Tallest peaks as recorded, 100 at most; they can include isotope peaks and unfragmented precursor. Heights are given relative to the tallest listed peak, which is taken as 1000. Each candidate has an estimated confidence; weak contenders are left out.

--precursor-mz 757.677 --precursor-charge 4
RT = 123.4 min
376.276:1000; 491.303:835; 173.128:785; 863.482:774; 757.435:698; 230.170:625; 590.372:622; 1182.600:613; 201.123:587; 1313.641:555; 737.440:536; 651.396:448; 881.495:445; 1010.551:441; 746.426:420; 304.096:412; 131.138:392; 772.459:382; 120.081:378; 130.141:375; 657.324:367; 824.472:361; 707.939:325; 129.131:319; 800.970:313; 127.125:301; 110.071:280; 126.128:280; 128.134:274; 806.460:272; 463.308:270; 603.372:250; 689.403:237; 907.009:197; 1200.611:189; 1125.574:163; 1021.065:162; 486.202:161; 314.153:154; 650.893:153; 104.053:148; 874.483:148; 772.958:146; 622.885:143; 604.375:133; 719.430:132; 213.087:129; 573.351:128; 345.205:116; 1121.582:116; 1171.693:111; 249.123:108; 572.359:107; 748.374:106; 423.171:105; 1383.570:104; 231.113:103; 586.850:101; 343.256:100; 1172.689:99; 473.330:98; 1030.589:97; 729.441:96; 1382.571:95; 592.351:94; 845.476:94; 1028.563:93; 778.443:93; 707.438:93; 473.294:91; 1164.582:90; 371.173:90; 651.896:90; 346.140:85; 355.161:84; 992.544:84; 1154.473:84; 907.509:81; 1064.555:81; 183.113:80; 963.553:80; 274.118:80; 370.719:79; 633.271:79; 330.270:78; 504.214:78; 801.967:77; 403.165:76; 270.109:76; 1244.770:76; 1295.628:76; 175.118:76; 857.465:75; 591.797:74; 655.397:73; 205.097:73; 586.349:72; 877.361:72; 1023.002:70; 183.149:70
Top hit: (+229.16)-LK(+229.16)GDVSSVGLEGPDIDLQGPESK(+229.16) [very high]
Modified residues: a TMT 6/10/11-plex tag on the N-terminus, a TMT 6/10/11-plex tag on K2 and a TMT 6/10/11-plex tag on K23; Calculated monoisotopic mass: 3026.6744 Da; Intensity explained: 35%; Protein match: AHNAK nucleoprotein (AHNAK, A0ABI8ARF9); Residues: 5118-5140; Organism: Felis catus; Measured neutral mass: 3026.679 Da; Order not shown by the fragments: K2-S7, P13-D14
What each peak is: 126.13 [tag reporter] | 127.13 [tag reporter] | 128.13 [tag reporter] | 129.13 [tag reporter] | 130.14 [tag reporter] | 131.14 [tag reporter] | 230.17 [cleaved tag] | 270.11 [internal GPD] | 343.26 [b1] | 345.21 [y4++] | 376.28 [y1] | 463.31 [y2] | 573.35 [b7++] | 592.35 [y3] | 622.89 [b8++] | 651.40 [b9++] | 651.90 [b9++ isotope] | 689.40 [y4] | 707.94 [b10++] | 746.43 [y5] | 772.46 [b11++] | 772.96 [b11++ isotope] | 800.97 [b12++] | 857.47 [y6-NH3] | 874.48 [y6] | 907.01 [b14++] | 907.51 [b14++ isotope] | 963.55 [b15++] | 1021.07 [b16++] | 1244.77 [b8]

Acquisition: organism=Felis catus. The digestion used trypsin. Note that the instrument was Orbitrap Fusion Lumos.